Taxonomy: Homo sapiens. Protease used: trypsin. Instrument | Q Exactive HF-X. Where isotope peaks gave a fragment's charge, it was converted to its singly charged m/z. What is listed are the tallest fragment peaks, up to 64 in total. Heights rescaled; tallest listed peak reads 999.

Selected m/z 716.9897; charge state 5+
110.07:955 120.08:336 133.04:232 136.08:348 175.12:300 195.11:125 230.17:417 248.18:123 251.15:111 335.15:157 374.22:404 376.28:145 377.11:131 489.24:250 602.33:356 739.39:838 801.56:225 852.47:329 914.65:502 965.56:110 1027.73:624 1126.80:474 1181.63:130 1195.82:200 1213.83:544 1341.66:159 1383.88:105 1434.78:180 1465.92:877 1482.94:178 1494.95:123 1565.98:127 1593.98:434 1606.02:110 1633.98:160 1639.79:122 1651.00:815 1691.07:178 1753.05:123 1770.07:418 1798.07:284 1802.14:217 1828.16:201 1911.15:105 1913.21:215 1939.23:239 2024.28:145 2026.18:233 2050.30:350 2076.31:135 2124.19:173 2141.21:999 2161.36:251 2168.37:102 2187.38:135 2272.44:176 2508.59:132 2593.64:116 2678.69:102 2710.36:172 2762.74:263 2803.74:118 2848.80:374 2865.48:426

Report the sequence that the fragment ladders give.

For precursor m/z 716.9897 and charge 5+: neutral mass 3579.912 Da.

y ladder, starting at 19.018 for water plus a proton, read from the C-terminus:
y1 175.12: +156.10 = R
y3 374.22: +199.10 = perhaps A + Q (order unknown)
y4 489.24: +115.02 = D
y5 602.33: +113.09 = L/I
y6 739.39: +137.06 = H
y7 852.47: +113.08 = L/I
y8 965.56: +113.09 = L/I
y10 1181.63: +216.07 = perhaps D + T, or E + S (order unknown)
y11 1341.66: +160.03 = C(+57.02)
Going from the last y ion to the whole peptide (MH+): 2239.26 = an unassigned stretch

From a start of one proton (1.007), the b ions read from the N-terminal end:
b? 801.56: +800.55 = an unassigned stretch
b? 914.65: +113.09 = L/I
b? 1027.73: +113.08 = L/I
b? 1126.80: +99.07 = V
b? 1213.83: +87.03 = S
b? 1465.92: +252.09 = perhaps D + H (order unknown)
b? 1593.98: +128.06 = Q
b? 1651.00: +57.02 = G
b? 1798.07: +147.07 = F
b? 1911.15: +113.08 = L/I
b? 2026.18: +115.03 = D
b? 2141.21: +115.03 = D

Given the precursor mass, the b ion at 2141.21 and the y ion at 1341.66 break bonds that are 99.06 apart: V

Reading, N- to C-terminus: <800.55>LLVS<252.09>QGFLDDVC[+57.0215]<216.07>LLHLD<199.10>R (unresolved stretches are given as masses). Each L may be isoleucine.

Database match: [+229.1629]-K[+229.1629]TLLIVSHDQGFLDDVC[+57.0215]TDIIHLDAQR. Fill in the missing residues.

[+229.1629]-K[+229.1629]TL accounts for the 800.55 gap (calc. 800.553).
HD accounts for the 252.09 gap (calc. 252.086).
TD accounts for the 216.07 gap (calc. 216.075).
AQ accounts for the 199.10 gap (calc. 199.096).
Total: 3579.912 Da calculated, 3579.912 Da from the precursor.

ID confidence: 0.99
Assigned peaks:
y1	175.12
y3	374.22
y4	489.24
y5	602.33
y6	739.39
y7	852.47
y8	965.56
y10	1181.63
y11	1341.66
b3	801.56
b4	914.65
b5	1027.73
b6	1126.80
b7	1213.83
b9	1465.92
b10	1593.98
b11	1651.00
b12	1798.07
b13	1911.15
b14	2026.18
b15	2141.21
b7-H2O	1195.82
b11-NH3	1633.98
b15-NH3	2124.19
a10	1565.98
a12	1770.07
internal-IH	251.15
internal-C[+57.0215]TD	377.11
imm H	110.07
imm F	120.08
imm C(cam)	133.04
intact tag	230.17